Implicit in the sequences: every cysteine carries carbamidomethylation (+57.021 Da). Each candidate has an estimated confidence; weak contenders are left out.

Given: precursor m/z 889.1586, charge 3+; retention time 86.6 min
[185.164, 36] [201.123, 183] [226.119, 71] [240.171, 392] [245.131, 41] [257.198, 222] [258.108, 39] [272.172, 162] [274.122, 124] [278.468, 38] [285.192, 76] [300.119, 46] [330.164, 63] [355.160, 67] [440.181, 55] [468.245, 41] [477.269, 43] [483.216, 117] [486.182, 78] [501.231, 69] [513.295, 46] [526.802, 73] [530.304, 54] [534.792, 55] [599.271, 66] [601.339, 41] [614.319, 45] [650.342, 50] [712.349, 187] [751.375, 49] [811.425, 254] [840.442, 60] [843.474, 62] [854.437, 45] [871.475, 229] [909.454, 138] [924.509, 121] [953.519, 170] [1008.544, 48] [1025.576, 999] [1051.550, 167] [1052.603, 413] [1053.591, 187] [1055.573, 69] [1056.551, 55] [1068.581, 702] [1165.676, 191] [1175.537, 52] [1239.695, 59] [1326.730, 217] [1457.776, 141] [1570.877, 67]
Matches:
1) KIPSDADILVIMSTIPQELASK(+43.01)PR	low
Labelled peaks: 272.172 is y(2), 300.119 is int PSD, 355.160 is int PQE, 468.245 is int IPQE, 477.269 is b(9)++, 486.182 is int PSDAD, 526.802 is b(10)++, 530.304 is y(4), 534.792 is y(9)++, 601.339 is y(5), 840.442 is b(8), 843.474 is y(7), 953.519 is b(9), 1051.550 is y(9)-NH3, 1052.603 is b(10), 1068.581 is y(9), 1165.676 is b(11)

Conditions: The specimen is from Dreissena polymorpha. Peptides were generated by digestion with trypsin. Acquired on Q Exactive HF.